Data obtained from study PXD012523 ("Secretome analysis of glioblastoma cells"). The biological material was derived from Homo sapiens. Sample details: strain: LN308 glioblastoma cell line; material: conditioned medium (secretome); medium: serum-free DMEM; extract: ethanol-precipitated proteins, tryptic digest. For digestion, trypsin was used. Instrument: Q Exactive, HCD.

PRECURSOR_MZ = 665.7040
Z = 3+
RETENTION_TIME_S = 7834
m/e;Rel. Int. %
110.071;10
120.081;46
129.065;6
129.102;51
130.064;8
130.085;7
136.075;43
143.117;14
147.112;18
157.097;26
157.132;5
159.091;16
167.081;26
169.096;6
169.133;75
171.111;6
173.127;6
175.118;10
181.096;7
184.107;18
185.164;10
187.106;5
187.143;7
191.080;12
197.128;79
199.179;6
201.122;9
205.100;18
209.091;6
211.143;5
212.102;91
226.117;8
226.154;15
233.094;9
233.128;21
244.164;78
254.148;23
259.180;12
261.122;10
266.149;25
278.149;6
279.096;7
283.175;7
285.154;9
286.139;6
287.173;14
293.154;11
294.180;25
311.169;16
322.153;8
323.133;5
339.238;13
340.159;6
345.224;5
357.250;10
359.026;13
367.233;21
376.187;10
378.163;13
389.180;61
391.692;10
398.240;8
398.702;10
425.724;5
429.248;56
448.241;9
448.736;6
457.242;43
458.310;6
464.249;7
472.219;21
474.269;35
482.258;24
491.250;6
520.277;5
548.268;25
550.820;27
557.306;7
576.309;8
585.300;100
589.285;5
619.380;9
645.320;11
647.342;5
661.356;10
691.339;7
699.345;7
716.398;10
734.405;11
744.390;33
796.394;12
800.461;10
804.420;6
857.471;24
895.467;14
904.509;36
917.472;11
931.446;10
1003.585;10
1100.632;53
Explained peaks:
147.112 → y1 +K
244.164 → y2 +P
357.250 → y3 +I
619.380 → y5 +YV
734.405 → y6 +D
904.509 → y8 +GI
1003.585 → y9 +V
1100.632 → y10 +P
550.820 → y10²⁺
197.128 → b2 +[Delta:H(2)C(2)]-IG
294.180 → b3 +P
457.242 → b4 +Y
585.300 → b5 +Q
796.394 → b7 +PN
895.467 → b8 +V
129.102 → y1-H2O
130.085 → y1-NH3
226.154 → y2-H2O
339.238 → y3-H2O
716.398 → y6-H2O
169.133 → a2
429.248 → a4
557.306 → a5
254.148 → int. PVG
286.139 → int. GID
311.169 → int. PNV
340.159 → int. QPN
367.233 → int. PVGI
378.163 → int. DYV
389.180 → int. PYQ
482.258 → int. PVGID
491.250 → int. IDYV
645.320 → int. PVGIDY
699.345 → int. PYQPNV
136.075 → immonium Y
Proposed sequence: [Delta:H(2)C(2)]-IGPYQPNVPVGIDYVIPK
ID confidence: 90%
Monoisotopic mass: 1994.0877 Da; Matched intensity: 54%; Backbone bonds with an ion: 13 of 17; From protein: Matrin-3 (MATR3, P43243); Protein's organism: Homo sapiens; Residues whose order the peaks leave open: I1-G2, P6-N7, G11-I12, Y14-V15